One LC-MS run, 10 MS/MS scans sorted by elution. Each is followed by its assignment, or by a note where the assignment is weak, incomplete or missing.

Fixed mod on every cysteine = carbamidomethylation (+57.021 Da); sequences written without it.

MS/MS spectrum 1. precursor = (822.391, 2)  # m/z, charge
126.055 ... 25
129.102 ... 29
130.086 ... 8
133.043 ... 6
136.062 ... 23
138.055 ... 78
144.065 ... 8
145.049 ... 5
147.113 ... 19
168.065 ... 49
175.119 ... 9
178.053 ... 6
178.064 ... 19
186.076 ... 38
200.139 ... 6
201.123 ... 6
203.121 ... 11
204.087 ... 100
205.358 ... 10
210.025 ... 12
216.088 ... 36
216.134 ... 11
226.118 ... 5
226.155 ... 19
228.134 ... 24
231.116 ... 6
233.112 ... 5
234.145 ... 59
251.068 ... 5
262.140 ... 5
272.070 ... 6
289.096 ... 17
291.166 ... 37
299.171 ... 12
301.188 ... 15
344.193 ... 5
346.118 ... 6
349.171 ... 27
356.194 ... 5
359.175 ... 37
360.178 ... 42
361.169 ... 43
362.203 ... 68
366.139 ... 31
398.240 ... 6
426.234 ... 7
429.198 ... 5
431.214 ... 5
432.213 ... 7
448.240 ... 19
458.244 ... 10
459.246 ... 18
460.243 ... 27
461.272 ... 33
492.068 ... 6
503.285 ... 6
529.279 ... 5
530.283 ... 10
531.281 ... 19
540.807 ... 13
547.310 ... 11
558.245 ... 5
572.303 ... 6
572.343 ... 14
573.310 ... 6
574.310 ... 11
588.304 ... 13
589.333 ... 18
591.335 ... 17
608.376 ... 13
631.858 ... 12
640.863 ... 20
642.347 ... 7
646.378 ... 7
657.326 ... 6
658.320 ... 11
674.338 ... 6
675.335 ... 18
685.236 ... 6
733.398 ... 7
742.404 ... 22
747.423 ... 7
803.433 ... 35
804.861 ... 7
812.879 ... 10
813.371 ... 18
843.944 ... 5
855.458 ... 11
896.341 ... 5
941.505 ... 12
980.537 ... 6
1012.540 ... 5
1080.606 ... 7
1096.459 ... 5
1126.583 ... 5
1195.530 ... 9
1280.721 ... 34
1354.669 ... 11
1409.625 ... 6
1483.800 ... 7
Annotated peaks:
ion	m/z
y1	147.113
y2	234.145
y3	349.171
y4	448.240
y5	547.310
y6	646.378
y7	747.423
y9	941.505
y10	1012.540
y11	1126.583
y14	1354.669
b2	289.096
b3	346.118
b9	896.341
b11	1096.459
b12	1195.530
b14	1409.625
y1-H2O	129.102
y1-NH3	130.086
y2-H2O	216.134
y4-NH3	431.214
y5-NH3	530.283
b2-NH3	272.070
b7-NH3	685.236
a1	133.043
precursor-H2O++	812.879
precursor-NH3++	813.371
Best hit: CQGGNNAGHTVVVDSK isolated at M+1 (fairly high)
PTMs: only the fixed ones; Intensity explained: 21%; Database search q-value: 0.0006; Protein match: Adenylosuccinate synthetase (PLOB_00020622, A0ABN8NLE4); Order taken from the database: C1-Q2, G4-N5, G8-H9

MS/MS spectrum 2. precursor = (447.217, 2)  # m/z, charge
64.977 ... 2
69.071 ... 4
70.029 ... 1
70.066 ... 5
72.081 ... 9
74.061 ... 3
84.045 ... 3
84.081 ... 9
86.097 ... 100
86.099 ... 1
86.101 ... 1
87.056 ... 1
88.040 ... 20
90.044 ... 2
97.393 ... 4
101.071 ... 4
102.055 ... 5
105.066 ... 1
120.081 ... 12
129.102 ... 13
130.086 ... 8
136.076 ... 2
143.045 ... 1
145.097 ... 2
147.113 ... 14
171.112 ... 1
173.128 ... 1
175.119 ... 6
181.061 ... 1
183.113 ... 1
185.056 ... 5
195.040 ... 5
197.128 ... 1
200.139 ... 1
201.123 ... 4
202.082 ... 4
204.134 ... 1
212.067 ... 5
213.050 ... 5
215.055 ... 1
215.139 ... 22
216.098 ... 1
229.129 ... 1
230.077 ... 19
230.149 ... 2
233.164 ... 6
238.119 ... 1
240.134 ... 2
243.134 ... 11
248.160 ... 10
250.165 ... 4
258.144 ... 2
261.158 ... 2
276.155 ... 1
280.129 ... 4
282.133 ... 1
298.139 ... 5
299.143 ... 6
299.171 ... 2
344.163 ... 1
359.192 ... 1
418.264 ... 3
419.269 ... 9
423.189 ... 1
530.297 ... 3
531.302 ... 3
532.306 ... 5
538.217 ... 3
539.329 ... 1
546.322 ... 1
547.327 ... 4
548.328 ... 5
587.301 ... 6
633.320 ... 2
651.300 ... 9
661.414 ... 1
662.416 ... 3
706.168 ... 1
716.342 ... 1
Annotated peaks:
ion	m/z
y1	147.113
y2	276.155
y3	423.189
y4	538.217
y5	651.300
b2	243.134
y1-H2O	129.102
y1-NH3	130.086
y2-H2O	258.144
y3-CH4SO	359.192
y5-CH4SO	587.301
y6-CH4SO	716.342
a2	215.139
imm E-H2O	84.045
imm K-NH3	84.081
imm L/I	86.097
imm D	88.040
imm E	102.055
Best hit: IEIDM[+15.9949]EK (medium)

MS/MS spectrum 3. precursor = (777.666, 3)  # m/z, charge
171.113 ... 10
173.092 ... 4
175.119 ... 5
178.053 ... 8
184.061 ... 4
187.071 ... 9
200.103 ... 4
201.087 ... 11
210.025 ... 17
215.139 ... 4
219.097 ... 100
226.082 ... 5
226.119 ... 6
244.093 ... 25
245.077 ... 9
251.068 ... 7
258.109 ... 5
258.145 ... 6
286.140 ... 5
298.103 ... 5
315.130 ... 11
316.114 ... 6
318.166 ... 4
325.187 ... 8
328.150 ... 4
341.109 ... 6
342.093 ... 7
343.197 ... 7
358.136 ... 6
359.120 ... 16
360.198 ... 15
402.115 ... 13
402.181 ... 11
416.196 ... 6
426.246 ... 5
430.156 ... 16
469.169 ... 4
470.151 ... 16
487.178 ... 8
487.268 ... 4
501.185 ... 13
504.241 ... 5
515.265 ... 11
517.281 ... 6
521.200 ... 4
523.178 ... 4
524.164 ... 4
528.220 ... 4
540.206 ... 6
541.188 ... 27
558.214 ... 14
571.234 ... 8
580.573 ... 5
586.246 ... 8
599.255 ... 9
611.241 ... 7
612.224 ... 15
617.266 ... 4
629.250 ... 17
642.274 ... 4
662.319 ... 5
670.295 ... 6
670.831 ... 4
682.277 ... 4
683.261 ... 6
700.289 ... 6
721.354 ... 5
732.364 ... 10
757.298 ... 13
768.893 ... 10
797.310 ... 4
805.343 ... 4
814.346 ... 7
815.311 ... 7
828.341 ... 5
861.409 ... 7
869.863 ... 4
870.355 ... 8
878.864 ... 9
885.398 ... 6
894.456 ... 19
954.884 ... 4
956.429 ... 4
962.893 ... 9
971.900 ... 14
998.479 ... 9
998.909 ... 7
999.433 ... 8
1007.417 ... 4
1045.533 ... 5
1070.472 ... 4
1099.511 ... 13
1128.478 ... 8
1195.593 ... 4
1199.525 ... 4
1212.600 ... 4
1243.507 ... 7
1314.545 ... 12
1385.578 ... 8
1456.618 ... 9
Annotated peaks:
ion	m/z
y2	219.097
y3	318.166
b2	244.093
b3	359.120
b4	487.178
b5	558.214
b6	629.250
b7	700.289
b8	815.311
b12++	642.274
b15++	814.346
b16++	878.864
b18++	971.900
b19++	1007.417
y2-H2O	201.087
y11-NH3	1128.478
b2-H2O	226.082
b3-H2O	341.109
b3-NH3	342.093
b4-H2O	469.169
b4-NH3	470.151
b5-H2O	540.206
b5-NH3	541.188
b6-H2O	611.241
b6-NH3	612.224
b7-H2O	682.277
b7-NH3	683.261
b8-H2O	797.310
b15-H2O++	805.343
b16-H2O++	869.863
b16-NH3++	870.355
b18-H2O++	962.893
b19-NH3++	998.909
int. AV	171.113
int. AD	187.071
int. QA	200.103
int. DE	245.077
int. AAD	258.109
int. DAV	286.140
int. ADE-H2O	298.103
int. DQA	315.130
int. ADE	316.114
int. PTE	328.150
int. DDQA	430.156
int. PTENE	571.234
Best hit: QDDQAAADENKPTENEADAVAE (high)
PTMs: none; Intensity explained: 55%; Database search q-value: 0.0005; Protein match: Failed axon connections protein (PLOB_00025530, A0ABN8NQE3); Order taken from the database: Q1-D2, E9-P12, T13-N15, A17-D18, A21-E22

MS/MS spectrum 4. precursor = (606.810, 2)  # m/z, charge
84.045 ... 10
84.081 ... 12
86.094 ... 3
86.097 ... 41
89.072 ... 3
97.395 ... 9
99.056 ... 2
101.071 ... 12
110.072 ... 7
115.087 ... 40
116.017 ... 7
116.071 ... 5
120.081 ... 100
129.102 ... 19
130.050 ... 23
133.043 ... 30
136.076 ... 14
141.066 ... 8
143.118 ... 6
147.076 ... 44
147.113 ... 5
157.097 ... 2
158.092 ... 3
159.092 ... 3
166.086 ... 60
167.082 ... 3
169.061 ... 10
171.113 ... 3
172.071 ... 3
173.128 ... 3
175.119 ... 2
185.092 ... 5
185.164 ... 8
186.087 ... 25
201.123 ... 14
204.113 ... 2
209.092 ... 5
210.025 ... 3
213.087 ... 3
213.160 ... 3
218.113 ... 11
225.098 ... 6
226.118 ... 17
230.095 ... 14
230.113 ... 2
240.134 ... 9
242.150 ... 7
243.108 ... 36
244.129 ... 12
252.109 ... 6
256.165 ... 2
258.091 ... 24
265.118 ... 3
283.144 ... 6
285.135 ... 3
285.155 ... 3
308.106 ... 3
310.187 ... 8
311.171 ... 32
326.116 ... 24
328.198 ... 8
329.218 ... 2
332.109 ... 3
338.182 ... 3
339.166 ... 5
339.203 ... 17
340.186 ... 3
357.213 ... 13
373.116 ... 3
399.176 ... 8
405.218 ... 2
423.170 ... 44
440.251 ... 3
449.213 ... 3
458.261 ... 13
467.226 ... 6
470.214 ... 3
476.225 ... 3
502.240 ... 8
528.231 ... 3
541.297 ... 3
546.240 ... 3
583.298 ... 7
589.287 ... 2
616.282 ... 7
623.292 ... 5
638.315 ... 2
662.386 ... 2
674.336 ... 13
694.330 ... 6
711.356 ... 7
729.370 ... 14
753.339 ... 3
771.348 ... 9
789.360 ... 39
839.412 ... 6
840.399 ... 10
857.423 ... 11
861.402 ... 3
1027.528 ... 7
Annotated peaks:
ion	m/z
y1	147.076
y2	218.113
y4	502.240
y5	616.282
y6	729.370
y7	857.423
y9	1027.528
b2	186.087
b3	243.108
y1-NH3	130.050
y7-NH3	840.399
b2-NH3	169.061
b3-H2O	225.098
b4-H2O	338.182
b4-NH3	339.166
b5-NH3	467.226
a2	158.092
int. NGL	285.155
int. NHF	399.176
int. NHFA	470.214
imm Q-NH3	84.045
imm L/I	86.097
imm Q	101.071
imm H	110.072
imm F	120.081
Best hit: ANGLQINHFAQ (high)
PTMs: none; Intensity explained: 38%; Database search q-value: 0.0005; Protein match: Peptidase S1 domain-containing protein (PLOB_00020214, A0ABN8RFY5); Order taken from the database: A1-N2, H8-F9

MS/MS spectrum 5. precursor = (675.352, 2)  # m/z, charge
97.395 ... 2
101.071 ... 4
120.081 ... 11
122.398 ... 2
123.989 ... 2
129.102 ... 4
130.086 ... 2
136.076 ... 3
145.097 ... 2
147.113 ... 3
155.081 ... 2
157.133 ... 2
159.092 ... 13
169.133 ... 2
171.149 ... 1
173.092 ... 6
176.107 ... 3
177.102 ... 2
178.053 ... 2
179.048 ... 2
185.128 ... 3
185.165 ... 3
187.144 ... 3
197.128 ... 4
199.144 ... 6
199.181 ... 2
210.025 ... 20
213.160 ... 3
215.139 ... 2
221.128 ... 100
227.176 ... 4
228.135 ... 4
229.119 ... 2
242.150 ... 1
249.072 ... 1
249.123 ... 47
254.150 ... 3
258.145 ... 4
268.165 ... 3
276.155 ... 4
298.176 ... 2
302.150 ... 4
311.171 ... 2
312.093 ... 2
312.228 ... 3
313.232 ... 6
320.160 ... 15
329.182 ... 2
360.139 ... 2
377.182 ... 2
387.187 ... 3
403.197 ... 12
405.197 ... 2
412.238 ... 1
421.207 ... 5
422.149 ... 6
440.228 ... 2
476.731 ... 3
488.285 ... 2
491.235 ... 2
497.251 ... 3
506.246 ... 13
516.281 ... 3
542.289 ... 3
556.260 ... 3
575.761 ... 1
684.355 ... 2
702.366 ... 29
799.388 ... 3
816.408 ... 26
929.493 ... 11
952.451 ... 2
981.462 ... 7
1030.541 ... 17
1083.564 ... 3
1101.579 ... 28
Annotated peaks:
ion	m/z
y1	147.113
y2	276.155
y3	405.197
y4	506.246
y6	702.366
y7	816.408
y8	929.493
y9	1030.541
y10	1101.579
b2	249.123
b3	320.160
b4	421.207
y1-H2O	129.102
y1-NH3	130.086
y2-H2O	258.145
y3-H2O	387.187
y6-H2O	684.355
y7-NH3	799.388
y10-H2O	1083.564
y10-H2O++	542.289
b3-H2O	302.150
b4-H2O	403.197
b5-H2O	516.281
a2	221.128
int. AT-CO	145.097
int. AT-H2O	155.081
int. PV-CO	169.133
int. AT	173.092
int. TI-CO	187.144
int. PV	197.128
int. TI	215.139
int. IN	228.135
int. PVT	298.176
int. NPV	311.171
int. TIN	329.182
int. TEE	360.139
int. PVTEE	556.260
imm F	120.081
Best hit: TFATINPVTEEK (medium)

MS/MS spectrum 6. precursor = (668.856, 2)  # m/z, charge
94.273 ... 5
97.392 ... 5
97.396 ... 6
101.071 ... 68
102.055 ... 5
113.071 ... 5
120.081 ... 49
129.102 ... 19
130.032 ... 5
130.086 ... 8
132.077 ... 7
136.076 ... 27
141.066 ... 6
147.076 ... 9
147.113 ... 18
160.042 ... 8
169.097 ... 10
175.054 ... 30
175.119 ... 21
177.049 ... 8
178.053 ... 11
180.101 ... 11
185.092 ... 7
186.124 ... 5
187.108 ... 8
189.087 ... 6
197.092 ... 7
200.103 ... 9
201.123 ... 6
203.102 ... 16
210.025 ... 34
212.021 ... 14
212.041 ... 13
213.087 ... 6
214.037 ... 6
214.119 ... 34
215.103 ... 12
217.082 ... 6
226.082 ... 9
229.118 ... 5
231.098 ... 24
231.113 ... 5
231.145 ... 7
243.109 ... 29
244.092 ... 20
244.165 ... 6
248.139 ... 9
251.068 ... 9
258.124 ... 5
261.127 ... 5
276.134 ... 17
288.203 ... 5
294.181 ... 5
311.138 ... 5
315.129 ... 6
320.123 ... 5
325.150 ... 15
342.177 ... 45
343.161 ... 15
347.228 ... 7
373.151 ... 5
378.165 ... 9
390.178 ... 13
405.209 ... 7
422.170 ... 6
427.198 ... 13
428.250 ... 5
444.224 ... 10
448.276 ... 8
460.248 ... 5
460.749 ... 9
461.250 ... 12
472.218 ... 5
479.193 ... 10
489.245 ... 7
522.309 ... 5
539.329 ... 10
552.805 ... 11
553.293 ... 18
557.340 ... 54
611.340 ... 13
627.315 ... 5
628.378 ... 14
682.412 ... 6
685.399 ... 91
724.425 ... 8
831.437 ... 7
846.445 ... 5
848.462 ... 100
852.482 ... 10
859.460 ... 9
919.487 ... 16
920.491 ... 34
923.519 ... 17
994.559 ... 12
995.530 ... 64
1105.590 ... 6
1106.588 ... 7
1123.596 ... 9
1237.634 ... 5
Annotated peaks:
ion	m/z
y1	147.113
y3	347.228
y4	448.276
y5	611.340
y6	724.425
y7	852.482
y8	923.519
y9	994.559
y11	1237.634
b2	215.103
b3	343.161
y1-H2O	129.102
y1-NH3	130.086
y10-NH3	1105.590
y10-H2O++	552.805
y10-NH3++	553.293
b2-H2O	197.092
b3-H2O	325.150
a2	187.108
imm Q	101.071
imm Y	136.076
y10-NH3 M+1	1106.588
Best hit: VDQAAQIYTSLK (fairly high)
PTMs: none; Intensity explained: 22%; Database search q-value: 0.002; Protein match: DUF218 domain-containing protein (PLOB_00004993, A0ABN8QDC9); Order taken from the database: S10-L11
Further peaks fit a co-eluting peptide: VNQFYGAPTALR, 2+, precursor 668.85. Ions: y1 175.119, b2 214.119, y2 288.203, b3 342.177, b4 489.245, y5 557.340, y6 628.378, y7 685.399, y8 848.462, y9 995.530, y10 1123.596

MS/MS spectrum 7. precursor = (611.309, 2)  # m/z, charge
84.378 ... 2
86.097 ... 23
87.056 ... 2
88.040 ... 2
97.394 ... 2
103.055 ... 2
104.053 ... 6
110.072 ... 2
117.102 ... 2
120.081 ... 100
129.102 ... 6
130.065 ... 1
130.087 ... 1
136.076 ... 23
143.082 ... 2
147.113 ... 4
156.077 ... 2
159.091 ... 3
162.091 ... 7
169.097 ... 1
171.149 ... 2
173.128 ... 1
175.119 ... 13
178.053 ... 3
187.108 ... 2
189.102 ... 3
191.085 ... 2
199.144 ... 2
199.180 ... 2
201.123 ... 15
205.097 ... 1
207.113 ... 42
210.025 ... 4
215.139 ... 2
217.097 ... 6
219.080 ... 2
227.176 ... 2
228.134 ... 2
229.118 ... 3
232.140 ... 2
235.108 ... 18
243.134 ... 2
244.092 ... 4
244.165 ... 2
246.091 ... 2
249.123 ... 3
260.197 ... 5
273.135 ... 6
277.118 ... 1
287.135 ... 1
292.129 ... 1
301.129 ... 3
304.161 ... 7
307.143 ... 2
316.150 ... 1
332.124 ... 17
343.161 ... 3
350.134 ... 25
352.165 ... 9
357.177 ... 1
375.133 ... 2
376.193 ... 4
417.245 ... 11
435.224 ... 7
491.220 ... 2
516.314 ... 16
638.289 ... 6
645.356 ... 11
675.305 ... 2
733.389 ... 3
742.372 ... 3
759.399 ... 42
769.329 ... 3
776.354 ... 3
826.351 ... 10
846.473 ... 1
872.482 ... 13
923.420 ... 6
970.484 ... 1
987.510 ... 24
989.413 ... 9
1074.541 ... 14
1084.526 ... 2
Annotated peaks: none made
Best hit: no peptide assigned

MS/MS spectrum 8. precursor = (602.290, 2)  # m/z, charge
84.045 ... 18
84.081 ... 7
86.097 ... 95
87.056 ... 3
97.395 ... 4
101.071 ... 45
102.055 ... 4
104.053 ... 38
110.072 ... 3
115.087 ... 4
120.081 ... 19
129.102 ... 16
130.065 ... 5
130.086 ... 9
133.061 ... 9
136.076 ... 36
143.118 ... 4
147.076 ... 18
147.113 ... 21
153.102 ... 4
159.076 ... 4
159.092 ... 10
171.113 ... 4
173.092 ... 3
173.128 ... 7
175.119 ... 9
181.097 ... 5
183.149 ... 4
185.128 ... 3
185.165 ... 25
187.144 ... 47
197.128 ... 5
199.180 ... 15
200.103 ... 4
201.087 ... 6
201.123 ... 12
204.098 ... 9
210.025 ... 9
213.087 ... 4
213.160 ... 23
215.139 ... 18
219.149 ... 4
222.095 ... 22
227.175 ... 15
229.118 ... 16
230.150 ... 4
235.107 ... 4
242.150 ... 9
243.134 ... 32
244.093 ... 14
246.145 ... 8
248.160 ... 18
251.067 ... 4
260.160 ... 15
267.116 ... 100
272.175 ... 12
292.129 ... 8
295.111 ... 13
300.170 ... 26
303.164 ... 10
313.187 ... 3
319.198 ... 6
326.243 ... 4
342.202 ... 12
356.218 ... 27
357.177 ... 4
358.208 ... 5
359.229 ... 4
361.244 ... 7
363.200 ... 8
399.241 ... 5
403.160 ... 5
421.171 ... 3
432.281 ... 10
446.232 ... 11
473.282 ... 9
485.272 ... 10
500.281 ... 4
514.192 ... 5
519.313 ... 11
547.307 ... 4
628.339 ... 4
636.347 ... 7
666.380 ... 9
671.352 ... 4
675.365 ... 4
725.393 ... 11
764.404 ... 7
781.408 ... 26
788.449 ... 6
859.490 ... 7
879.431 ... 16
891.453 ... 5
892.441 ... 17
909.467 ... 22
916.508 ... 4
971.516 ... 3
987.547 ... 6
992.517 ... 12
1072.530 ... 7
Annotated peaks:
ion	m/z
y1	147.113
y2	248.160
y3	361.244
y4	432.281
y5	519.313
y5++	260.160
y6	666.380
y7	781.408
y8	909.467
y9	1072.530
b2	295.111
y1-H2O	129.102
y1-NH3	130.086
y2-H2O	230.150
y8-H2O	891.453
y8-NH3	892.441
y8-H2O++	446.232
a2	267.116
int. DFSA	421.171
imm Q-NH3	84.045
imm K-NH3	84.081
imm L/I	86.097
imm Q	101.071
imm M	104.053
imm F	120.081
imm Y	136.076
Best hit: MYQDFSALTK (high)
PTMs: none; Intensity explained: 46%; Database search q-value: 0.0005; Order taken from the database: none

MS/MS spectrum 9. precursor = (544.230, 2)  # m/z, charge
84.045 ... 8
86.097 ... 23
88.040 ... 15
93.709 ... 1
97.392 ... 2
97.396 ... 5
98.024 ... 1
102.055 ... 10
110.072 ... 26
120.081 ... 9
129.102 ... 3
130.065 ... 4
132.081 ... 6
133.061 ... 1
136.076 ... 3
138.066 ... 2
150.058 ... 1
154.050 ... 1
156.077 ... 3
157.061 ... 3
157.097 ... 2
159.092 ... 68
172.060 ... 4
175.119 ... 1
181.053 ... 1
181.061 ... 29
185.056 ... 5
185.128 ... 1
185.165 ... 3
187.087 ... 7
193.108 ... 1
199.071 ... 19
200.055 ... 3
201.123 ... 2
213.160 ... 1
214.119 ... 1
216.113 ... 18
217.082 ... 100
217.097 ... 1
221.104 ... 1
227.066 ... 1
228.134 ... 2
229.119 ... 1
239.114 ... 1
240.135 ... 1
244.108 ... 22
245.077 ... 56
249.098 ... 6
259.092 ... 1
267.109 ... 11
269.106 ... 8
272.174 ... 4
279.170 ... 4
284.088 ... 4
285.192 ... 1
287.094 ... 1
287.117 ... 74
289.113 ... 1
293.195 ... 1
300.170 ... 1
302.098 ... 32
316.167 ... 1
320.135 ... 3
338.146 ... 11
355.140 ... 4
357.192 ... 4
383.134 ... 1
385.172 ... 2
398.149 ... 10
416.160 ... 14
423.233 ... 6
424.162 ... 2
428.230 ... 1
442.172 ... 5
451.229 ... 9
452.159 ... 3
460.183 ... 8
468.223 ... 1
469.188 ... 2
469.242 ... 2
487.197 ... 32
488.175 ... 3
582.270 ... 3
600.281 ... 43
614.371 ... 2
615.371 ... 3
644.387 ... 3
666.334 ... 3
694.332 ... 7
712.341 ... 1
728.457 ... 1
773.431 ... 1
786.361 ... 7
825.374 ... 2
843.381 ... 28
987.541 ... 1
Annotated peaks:
ion	m/z
y1	150.058
y2	287.117
y3	416.160
y4	487.197
y5	600.281
y6	786.361
y7	843.381
b2	245.077
b3	302.098
b4	488.175
y2-H2O	269.106
y3-H2O	398.149
y4-H2O	469.188
y5-H2O	582.270
y7-H2O	825.374
b2-H2O	227.066
b3-H2O	284.088
a1	88.040
a2	217.082
a4	460.183
int. LA	185.128
int. GW-CO	216.113
int. EH-CO	239.114
int. GW	244.108
int. EH-H2O	249.098
int. EH	267.109
int. WL-CO	272.174
int. WL	300.170
int. AEH-H2O	320.135
int. AEH	338.146
int. GWL	357.192
int. GWLA	428.230
int. LAEH	451.229
imm E-H2O	84.045
imm L/I	86.097
imm E	102.055
imm H	110.072
imm W	159.092
Best hit: DEGWLAEHM (high)
PTMs: none; Intensity explained: 78%; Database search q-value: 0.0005; Order taken from the database: D1-E2

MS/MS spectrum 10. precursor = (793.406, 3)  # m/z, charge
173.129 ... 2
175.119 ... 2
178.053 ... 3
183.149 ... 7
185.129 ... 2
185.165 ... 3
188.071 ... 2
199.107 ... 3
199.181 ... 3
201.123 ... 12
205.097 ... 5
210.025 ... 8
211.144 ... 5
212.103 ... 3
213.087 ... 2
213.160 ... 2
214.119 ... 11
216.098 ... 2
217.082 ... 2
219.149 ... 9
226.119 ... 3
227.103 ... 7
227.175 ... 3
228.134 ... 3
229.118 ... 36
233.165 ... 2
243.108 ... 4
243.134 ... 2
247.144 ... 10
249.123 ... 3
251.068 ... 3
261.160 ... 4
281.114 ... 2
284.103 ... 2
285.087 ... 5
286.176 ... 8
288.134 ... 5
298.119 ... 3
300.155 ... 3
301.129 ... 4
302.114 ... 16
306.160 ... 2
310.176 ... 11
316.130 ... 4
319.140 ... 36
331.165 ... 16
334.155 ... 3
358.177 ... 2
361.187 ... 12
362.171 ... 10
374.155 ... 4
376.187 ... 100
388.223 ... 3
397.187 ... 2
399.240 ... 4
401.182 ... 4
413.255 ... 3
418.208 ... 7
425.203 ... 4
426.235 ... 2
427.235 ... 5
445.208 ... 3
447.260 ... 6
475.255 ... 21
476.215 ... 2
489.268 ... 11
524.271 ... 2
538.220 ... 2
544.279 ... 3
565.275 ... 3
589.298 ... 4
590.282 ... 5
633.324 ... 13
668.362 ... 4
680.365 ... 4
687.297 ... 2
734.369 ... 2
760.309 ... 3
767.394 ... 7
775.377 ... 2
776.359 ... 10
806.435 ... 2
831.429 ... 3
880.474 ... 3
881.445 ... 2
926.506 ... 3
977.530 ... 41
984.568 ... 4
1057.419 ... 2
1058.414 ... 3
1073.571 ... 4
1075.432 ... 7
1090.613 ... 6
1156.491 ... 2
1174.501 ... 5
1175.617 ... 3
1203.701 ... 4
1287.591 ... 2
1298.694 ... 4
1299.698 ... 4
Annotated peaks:
ion	m/z
y2	310.176
y6	680.365
y7	767.394
y8	880.474
y9	977.530
y9++	489.268
y10	1090.613
y11	1203.701
b2	316.130
b10	1075.432
b11	1174.501
b12	1287.591
b2-H2O	298.119
b3-H2O	397.187
b10-H2O	1057.419
b10-NH3	1058.414
b11-H2O	1156.491
a2	288.134
Best hit: EWVDTNDSGAVIIPLSGALEYK isolated at M+1 (fairly high)
PTMs: none; Intensity explained: 18%; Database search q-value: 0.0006; Protein match: Obg-like ATPase 1 (PLOB_00003825, A0ABN8Q8N0); Order taken from the database: E1-W2, V3-A10, G17-E20, Y21-K22

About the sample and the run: Sample: Porites lobata. Recorded for this sample: material: coral fragment; extract: host S9 post-mitochondrial protein fraction, tryptic digest. Peptides were produced with trypsin as the protease. Mass spectrometer: Q Exactive. Fragmentation method: HCD.